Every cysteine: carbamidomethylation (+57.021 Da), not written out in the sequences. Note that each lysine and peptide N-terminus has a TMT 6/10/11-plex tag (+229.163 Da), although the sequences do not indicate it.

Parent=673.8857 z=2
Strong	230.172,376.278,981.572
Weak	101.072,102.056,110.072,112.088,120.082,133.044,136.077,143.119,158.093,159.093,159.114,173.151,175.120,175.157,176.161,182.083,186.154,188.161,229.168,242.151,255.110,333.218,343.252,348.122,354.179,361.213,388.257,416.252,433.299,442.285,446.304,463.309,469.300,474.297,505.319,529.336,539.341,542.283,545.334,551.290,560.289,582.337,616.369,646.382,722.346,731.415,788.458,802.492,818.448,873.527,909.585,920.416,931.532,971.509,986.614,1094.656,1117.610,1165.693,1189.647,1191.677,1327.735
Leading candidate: WLSPEEK
Certainty: highly likely
Alternatives: none
Formula: C57[13C]8H101N11[15N]2O17
Monoisotopic mass: 1345.7647 Da
Error: -5.9 ppm
Explained intensity: 41%
Backbone bonds with an ion: 5 of 6
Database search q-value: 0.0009
Fragment ions:
* 376.28 = y1+
* 505.32 = y2+
* 731.42 = y4+
* 818.45 = y5+
* 931.53 = y6+
* 416.25 = b1+
* 529.34 = b2+
* 616.37 = b3+
* 971.51 = b6+
* 388.26 = a1+
* 102.06 = Imm-E
* 159.09 = Imm-W
* 230.17 = whole tag

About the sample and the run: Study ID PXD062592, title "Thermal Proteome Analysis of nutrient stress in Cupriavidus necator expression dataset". Source organism: Cupriavidus necator H16. Conditions of this sample: strain: H16; material: cells. Digestion enzyme: trypsin. For these measurements the instrument was Q Exactive. Fragments with a clear isotope pattern were recalculated as singly charged ions.